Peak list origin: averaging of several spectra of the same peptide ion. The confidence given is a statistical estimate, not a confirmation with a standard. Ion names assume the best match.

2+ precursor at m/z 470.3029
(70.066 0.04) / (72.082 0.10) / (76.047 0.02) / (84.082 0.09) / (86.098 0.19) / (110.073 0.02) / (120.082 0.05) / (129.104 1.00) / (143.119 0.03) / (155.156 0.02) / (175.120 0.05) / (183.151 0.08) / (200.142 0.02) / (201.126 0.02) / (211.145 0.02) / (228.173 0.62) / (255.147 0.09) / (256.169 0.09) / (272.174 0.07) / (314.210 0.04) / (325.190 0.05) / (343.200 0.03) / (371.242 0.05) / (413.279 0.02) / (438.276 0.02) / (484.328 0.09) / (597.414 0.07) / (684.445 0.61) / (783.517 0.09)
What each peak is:
y1 +R	175.120
y2 +P	272.174
y3 +V	371.242
y4 +I	484.328
y5 +L	597.414
y6 +S	684.445
y7 +V	783.517
b2 +(cam)-VV	256.169
b3 +S	343.200
y2-NH3	255.147
b3-H2O	325.190
b4-H2O	438.276
a1	129.104
a2	228.173
int(SL)	201.126
int(SLI)	314.210
int(VSLI)	413.279
P immonium	70.066
V immonium	72.082
L/I immonium	86.098
Rank 1: (cam)-VVSLIVPR
Confidence in the match: 99%
Formula: C43H78N12O11; Share of listed intensity explained: 90%; Cleavages seen: 7 of 7; Protein's organism: Escherichia coli; Order taken from the database: none

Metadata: The analysed material came from Escherichia coli. Precursors were fragmented using HCD.